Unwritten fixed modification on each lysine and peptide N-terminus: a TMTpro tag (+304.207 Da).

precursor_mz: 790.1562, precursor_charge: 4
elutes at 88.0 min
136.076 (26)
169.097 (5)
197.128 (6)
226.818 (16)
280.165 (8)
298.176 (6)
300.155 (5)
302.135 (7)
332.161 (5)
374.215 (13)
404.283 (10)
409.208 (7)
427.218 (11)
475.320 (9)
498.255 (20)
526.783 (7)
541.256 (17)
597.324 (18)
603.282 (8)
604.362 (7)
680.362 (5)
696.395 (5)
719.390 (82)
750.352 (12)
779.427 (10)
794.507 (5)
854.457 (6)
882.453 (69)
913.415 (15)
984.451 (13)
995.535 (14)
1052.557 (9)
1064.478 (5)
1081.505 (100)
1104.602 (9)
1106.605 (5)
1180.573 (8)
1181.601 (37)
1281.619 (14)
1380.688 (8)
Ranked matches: {"VAEDYLGEPVTEAVVTVPAYFNDAQR": "firm, 99%"}
Modified residues: only the fixed ones | Chemical formula: C136[13C]7H218N32[15N]2O46 | Protein: Chaperone protein DnaK (dnaK, Q6MNF8) | Taxon: Bdellovibrio bacteriovorus
Peak identities:
y3 374.22
y5 603.28
y6 750.35
y7 913.42
y8 984.45
y9 1081.51
y9 2+ 541.26
y10 1180.57
y11 1281.62
y12 1380.69
b1 404.28
b2 475.32
b3 604.36
b4 719.39
b5 882.45
b6 995.54
b7 1052.56
b8 1181.60
y9-NH3 1064.48
a5 854.46
PA internal 169.10
PV internal 197.13
PVT-H2O internal 280.17
PVT internal 298.18
LGE internal 300.16
TEA internal 302.14
PAY internal 332.16
EPVT internal 427.22
PVTEA internal 498.26
PVTEAV internal 597.32
Imm-Y 136.08

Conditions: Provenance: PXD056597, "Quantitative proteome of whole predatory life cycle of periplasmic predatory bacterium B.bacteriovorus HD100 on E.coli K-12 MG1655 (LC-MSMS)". The sample was prepared from Bdellovibrio bacteriovorus HD100. Experimental condition: strain: HD100 and K-12 MG1655; material: cell pellet; genotype: wild type; medium: Ca/HEPES buffer. Protease for the digest: trypsin. What were the spectra measured on? Orbitrap Fusion Lumos.